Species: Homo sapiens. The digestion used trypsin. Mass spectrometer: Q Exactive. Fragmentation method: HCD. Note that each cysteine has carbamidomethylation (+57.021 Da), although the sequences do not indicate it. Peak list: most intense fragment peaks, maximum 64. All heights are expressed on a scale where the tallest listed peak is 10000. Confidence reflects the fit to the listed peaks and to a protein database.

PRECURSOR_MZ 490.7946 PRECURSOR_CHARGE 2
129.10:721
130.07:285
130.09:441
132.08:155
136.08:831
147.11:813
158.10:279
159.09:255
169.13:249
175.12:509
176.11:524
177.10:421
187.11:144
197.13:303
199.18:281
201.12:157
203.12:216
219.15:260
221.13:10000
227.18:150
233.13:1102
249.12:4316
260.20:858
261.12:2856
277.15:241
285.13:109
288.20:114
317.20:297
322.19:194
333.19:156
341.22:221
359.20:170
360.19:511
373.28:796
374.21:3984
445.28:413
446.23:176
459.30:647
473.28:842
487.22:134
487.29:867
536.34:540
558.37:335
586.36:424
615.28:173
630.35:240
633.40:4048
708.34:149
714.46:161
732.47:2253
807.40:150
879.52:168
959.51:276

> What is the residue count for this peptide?
Peptide length = 8 residues.

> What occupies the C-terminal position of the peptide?
The residue is lysine (K).

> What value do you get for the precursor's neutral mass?
It comes to 979.575 Da, via (m/z − 1.00728) × 2.

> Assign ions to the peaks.
129.10 (y1-H2O), 130.09 (y1-NH3), 136.08 (Y immonium), 147.11 (y1), 169.13 (int VP-CO), 197.13 (int VP), 199.18 (int LI-CO), 221.13 (a2), 227.18 (int LI), 233.13 (int PY-CO), 249.12 (b2), 260.20 (y2), 261.12 (int PY), 277.15 (int YL), 317.20 (y5++), 360.19 (int VPY), 373.28 (y3), 374.21 (int PYL), 473.28 (int VPYL), 487.29 (int PYLI), 536.34 (y4), 633.40 (y5), 732.47 (y6)

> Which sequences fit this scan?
{"TFVPYLIK": "99%"}

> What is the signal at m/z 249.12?
Identity of m/z 249.12: b2 - the first 2 residues (TF), charge 1+.

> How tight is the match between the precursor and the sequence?
Theoretical m/z 490.7944; mass error +0.4 ppm.

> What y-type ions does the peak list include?
y1, y2, y3, y4, y5 and y6.